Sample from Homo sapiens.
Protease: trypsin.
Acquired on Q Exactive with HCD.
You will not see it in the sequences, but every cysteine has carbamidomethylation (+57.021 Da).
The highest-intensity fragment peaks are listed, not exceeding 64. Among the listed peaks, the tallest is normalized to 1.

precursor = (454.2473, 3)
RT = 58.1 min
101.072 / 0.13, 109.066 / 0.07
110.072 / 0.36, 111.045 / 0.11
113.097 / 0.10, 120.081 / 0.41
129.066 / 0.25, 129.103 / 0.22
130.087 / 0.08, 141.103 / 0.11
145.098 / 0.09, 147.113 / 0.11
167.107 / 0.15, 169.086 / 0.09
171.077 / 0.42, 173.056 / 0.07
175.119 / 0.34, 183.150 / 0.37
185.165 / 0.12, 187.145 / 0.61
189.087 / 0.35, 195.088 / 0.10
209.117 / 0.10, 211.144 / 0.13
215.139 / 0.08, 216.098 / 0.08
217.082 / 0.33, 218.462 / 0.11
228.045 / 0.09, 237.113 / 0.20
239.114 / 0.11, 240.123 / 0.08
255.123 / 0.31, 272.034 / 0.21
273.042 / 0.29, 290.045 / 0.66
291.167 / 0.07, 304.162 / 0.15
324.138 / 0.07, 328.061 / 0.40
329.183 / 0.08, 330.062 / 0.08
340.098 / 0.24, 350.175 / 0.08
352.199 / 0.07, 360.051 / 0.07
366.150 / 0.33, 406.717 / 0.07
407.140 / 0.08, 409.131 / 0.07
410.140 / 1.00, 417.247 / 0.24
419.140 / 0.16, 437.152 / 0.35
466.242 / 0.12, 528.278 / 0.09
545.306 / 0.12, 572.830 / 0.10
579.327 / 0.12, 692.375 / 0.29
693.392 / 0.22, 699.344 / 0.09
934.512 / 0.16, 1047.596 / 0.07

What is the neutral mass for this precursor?
It comes to 1359.720 Da, via (m/z − 1.00728) × 3.

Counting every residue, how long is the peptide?
It has 10 residues.

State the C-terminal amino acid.
R, arginine.

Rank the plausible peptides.
1. TDPLK[GG]FQIER (near certain)

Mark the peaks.
175.12: y1 +R
304.16: y2 +E
417.25: y3 +I
545.31: y4 +Q
692.38: y5 +F
934.51: y6 +K[GG]
1047.60: y7 +L
572.83: y8++ +P
217.08: b2 +TD
528.28: y4-NH3
189.09: a2
101.07: Q immonium
120.08: F immonium

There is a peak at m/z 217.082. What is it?
The identity of the m/z 217.082 peak is b2: the first 2 residues (TD), charge 1+.

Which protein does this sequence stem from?
Large ribosomal subunit protein bL19m (MRPL19, P49406), residues 87 to 96.

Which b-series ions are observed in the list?
b2.

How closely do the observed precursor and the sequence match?
From the calculated m/z, 454.2455, an error of +4.0 ppm follows.